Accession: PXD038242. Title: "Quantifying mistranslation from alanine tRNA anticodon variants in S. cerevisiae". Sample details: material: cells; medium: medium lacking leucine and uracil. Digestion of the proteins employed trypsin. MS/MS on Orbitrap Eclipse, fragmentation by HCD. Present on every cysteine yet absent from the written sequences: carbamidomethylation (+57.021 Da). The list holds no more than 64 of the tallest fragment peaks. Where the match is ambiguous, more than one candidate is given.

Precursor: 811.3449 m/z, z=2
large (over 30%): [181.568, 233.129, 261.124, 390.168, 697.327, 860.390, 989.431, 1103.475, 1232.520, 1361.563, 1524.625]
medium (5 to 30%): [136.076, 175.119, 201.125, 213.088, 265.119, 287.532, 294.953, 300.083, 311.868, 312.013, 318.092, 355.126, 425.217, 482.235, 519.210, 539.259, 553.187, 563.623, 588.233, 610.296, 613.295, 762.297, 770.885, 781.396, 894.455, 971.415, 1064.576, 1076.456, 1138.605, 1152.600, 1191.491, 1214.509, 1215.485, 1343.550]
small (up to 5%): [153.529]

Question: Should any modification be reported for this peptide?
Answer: None.

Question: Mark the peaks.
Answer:
m/z 175.119: y1
m/z 539.259: y4
m/z 610.296: y5
m/z 697.327: y6
m/z 860.390: y7
m/z 989.431: y8
m/z 1103.475: y9
m/z 1232.520: y10
m/z 1361.563: y11
m/z 1524.625: y12
m/z 261.124: b2
m/z 390.168: b3
m/z 519.210: b4
m/z 762.297: b6
m/z 971.415: y8-H2O
m/z 1214.509: y10-H2O
m/z 1215.485: y10-NH3
m/z 1343.550: y11-H2O
m/z 233.129: a2
m/z 136.076: Imm-Y

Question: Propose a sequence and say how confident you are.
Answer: PYEENEYSASNYR (confidence 99%)

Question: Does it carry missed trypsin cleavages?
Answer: No, none.

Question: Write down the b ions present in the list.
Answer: b2, b3, b4 and b6.

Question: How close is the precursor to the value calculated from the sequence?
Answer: The calculated m/z comes out at 811.3419, for an error of +3.7 ppm.

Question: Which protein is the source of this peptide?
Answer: Down-regulator of invasive growth 1 (DIG1, Q03063), residues 250 to 262.